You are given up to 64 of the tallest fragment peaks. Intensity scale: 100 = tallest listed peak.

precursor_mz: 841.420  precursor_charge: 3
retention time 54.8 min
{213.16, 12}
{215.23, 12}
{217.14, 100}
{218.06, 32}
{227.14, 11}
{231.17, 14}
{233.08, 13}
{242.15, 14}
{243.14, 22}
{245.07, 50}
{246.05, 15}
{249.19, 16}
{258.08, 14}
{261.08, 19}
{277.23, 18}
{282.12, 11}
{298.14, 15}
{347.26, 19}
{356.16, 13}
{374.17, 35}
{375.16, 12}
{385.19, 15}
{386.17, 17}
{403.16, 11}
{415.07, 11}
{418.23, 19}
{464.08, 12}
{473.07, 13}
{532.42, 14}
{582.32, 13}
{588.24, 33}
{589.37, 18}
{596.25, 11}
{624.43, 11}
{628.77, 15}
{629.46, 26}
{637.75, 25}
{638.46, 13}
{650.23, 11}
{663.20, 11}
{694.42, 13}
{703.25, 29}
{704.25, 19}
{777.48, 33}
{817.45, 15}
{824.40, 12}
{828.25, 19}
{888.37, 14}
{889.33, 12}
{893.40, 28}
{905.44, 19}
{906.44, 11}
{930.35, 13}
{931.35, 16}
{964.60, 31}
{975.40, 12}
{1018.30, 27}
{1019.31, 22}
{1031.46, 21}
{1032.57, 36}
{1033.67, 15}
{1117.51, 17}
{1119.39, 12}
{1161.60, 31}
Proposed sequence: EMSRNPLFDTTLVLQNMEQQK
Conf.: 99%
PTMs: none
Molecular formula: C107H176N30O36S2
Monoisotopic mass: 2521.2305 Da
Matched intensity: 28%
Bond coverage: 11 of 20
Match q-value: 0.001
Protein match: Plipastatin synthase subunit D (ppsD, P94459)
Location: 1373-1393
Protein's organism: Bacillus subtilis
Neutral mass: 2521.238 Da
Identified fragments:
{213.16, 12} <?>
{215.23, 12} <?>
{217.14, 100} <?>
{218.06, 32} <?>
{227.14, 11} <?>
{231.17, 14} <?>
{233.08, 13} <a2>
{242.15, 14} <?>
{243.14, 22} <b2-H2O>
{245.07, 50} <?>
{246.05, 15} <?>
{249.19, 16} <?>
{258.08, 14} <?>
{261.08, 19} <b2>
{277.23, 18} <?>
{282.12, 11} <?>
{298.14, 15} <?>
{347.26, 19} <?>
{356.16, 13} <?>
{374.17, 35} <?>
{375.16, 12} <?>
{385.19, 15} <y3-H2O>
{386.17, 17} <y3-NH3>
{403.16, 11} <y3>
{415.07, 11} <?>
{418.23, 19} <?>
{464.08, 12} <?>
{473.07, 13} <?>
{532.42, 14} <y4>
{582.32, 13} <?>
{588.24, 33} <?>
{589.37, 18} <?>
{596.25, 11} <b10++>
{624.43, 11} <?>
{628.77, 15} <?>
{629.46, 26} <?>
{637.75, 25} <?>
{638.46, 13} <?>
{650.23, 11} <?>
{663.20, 11} <y5>
{694.42, 13} <?>
{703.25, 29} <b12++>
{704.25, 19} <?>
{777.48, 33} <y6>
{817.45, 15} <?>
{824.40, 12} <?>
{828.25, 19} <b7>
{888.37, 14} <y7-NH3>
{889.33, 12} <?>
{893.40, 28} <?>
{905.44, 19} <y7>
{906.44, 11} <y7 iso1>
{930.35, 13} <b16++>
{931.35, 16} <?>
{964.60, 31} <?>
{975.40, 12} <b8>
{1018.30, 27} <y8>
{1019.31, 22} <y8 iso1>
{1031.46, 21} <?>
{1032.57, 36} <?>
{1033.67, 15} <?>
{1117.51, 17} <y9>
{1119.39, 12} <?>
{1161.60, 31} <?>

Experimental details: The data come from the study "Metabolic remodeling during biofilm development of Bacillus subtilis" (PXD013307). Sample organism: Bacillus subtilis subsp. subtilis NCIB 3610 = ATCC 6051 = DSM 10. Sample conditions: strain: NCIB 3610; material: pellicle biofilm cells; time: 28 h. Proteolytic enzyme: trypsin. Spectra were acquired by HCD fragmentation. Low-resolution MS/MS; allow 0.5 m/z on fragment masses.